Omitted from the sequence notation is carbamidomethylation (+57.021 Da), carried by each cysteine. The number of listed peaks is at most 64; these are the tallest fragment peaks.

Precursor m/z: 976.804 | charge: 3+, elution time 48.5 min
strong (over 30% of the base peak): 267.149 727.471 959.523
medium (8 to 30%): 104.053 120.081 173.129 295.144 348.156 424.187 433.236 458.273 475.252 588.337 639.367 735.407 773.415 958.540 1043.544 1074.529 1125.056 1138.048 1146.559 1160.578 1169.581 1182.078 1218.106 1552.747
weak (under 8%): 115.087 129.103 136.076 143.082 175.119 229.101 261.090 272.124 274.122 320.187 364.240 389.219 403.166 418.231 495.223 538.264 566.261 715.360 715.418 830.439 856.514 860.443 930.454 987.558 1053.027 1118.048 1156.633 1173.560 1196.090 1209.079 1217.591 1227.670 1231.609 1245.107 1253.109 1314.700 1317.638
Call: FFEAAAGSGSSAGAGDGAGPQ[Deamidated]RLPEPGGRPR
Assignment confidence: probable, 90%
Other candidates: nothing close
Share of listed intensity explained: 37%
Cleavages seen: 11 of 30
Protein: Uncharacterized protein MISP3 (MISP3, Q96FF7)
Residues: 102-132
Observed mass: 2927.390 Da
Order not shown by the fragments: G9-D16, G17-L23, P24-E25, P26-P30
Assignments: 175.12 -> y1, 639.37 -> y6, 320.19 -> y6++, 433.24 -> y8++, 773.42 -> y15++, 1074.53 -> y23++, 1118.05 -> y24++, 1146.56 -> y25++, 1182.08 -> y26++, 1217.59 -> y27++, 1253.11 -> y28++, 1317.64 -> y29++, 295.14 -> b2, 424.19 -> b3, 495.22 -> b4, 566.26 -> b5, 1138.05 -> y25-NH3++, 1173.56 -> y26-NH3++, 1209.08 -> y27-NH3++, 267.15 -> a2, 538.26 -> a5, 272.12 -> internal EAA, 348.16 -> internal FEA, 120.08 -> immonium F

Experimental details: Source species: Homo sapiens. Proteins were digested with trypsin. The fragmentation method was HCD.